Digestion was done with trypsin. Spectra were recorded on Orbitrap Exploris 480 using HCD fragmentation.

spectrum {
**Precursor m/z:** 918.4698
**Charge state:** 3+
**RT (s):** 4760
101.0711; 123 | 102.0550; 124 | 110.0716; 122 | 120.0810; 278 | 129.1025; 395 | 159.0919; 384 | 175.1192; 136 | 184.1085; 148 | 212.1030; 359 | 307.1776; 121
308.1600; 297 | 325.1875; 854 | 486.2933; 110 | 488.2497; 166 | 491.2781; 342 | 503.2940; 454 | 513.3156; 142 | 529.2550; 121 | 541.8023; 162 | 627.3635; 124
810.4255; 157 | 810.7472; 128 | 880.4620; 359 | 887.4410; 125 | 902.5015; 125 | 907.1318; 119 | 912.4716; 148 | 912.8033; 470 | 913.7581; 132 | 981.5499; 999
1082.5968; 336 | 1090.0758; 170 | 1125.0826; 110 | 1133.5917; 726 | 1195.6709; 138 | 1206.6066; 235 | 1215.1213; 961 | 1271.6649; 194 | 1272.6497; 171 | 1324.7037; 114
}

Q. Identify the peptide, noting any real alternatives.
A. NPIYSNNFGKFFEITPEKNPQLR
ID confidence: 99%

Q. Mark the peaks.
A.
175.1192 y1
513.3156 y4
627.3635 y5
981.5499 y8
491.2781 y8 2+
1082.5968 y9
541.8023 y9 2+
1195.6709 y10
1324.7037 y11
902.5015 y15 2+
1090.0758 y18 2+
1133.5917 y19 2+
1215.1213 y20 2+
1271.6649 y21 2+
880.4620 y22 3+
212.1030 b2
325.1875 b3
488.2497 b4
1125.0826 y19-NH3 2+
1206.6066 y20-NH3 2+
307.1776 b3-H2O
308.1600 b3-NH3
184.1085 a2
912.4716 p-H2O 3+
912.8033 p-NH3 3+
101.0711 immonium Q
102.0550 immonium E
120.0810 immonium F